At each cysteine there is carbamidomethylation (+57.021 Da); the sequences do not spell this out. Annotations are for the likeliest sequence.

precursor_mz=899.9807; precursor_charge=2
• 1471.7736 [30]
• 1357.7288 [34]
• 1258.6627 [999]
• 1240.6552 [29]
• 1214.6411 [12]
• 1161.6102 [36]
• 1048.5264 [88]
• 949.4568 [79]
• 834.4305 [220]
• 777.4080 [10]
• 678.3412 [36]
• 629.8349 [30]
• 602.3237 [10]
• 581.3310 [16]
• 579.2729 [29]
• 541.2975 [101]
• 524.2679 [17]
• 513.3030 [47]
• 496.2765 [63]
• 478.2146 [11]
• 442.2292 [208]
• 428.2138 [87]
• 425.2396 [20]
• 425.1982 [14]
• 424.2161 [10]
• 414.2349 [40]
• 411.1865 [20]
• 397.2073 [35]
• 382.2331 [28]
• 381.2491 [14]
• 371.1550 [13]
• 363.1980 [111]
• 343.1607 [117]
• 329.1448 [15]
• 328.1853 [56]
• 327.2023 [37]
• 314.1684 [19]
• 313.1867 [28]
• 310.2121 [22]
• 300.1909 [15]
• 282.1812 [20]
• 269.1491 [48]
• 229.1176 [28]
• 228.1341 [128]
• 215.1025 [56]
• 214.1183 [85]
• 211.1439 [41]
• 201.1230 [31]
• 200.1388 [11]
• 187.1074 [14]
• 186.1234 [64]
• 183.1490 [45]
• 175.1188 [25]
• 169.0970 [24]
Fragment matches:
- 175.1188: y1
- 363.1980: y3
- 579.2729: y5
- 678.3412: y6
- 777.4080: y7
- 834.4305: y8
- 949.4568: y9
- 1048.5264: y10
- 1161.6102: y11
- 1258.6627: y12
- 629.8349: y12(2+)
- 1357.7288: y13
- 1471.7736: y14
- 215.1025: b2
- 328.1853: b3
- 442.2292: b4
- 541.2975: b5
- 1240.6552: y12-18
- 424.2161: b4-18
- 425.1982: b4-17
- 524.2679: b5-17
- 187.1074: a2
- 300.1909: a3
- 414.2349: a4
- 513.3030: a5
- 183.1490: internal-PI-28
- 186.1234: internal-NV-28
- 200.1388: internal-IN-28
- 201.1230: internal-VT
- 211.1439: internal-PI
- 214.1183: internal-NV
- 228.1341: internal-IN
- 229.1176: internal-DI
- 310.2121: internal-VPI
- 327.2023: internal-INV
- 343.1607: internal-DIN
- 425.2396: internal-PIVD
- 581.3310: internal-PIVDGV
Suggested sequence: VDINVPIVDGVVTDSTR (confident)
PTMs: none
Elemental formula: C77H131N21O28
Theoretical neutral mass: 1797.9472 Da
Precursor mass error: -0.2 ppm
Matched intensity: 87%
Cleavages seen: 13 of 16
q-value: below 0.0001
Protein: Phosphoglycerate kinase (pgk, Q5LR94)
Position in protein: 20-36
Species: Ruegeria pomeroyi
Precursor neutral mass: 1797.947 Da
Stretches of unproven order: V1-D2, T13-D14, S15-T16

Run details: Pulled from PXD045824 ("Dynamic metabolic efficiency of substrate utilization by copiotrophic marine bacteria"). The study covers Alteromonas macleodii and Ruegeria pomeroyi DSS-3. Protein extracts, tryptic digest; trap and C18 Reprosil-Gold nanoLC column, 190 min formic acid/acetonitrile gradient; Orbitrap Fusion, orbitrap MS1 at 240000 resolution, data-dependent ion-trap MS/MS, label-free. Enzyme used for proteolysis: trypsin. MS instrument: Orbitrap Fusion.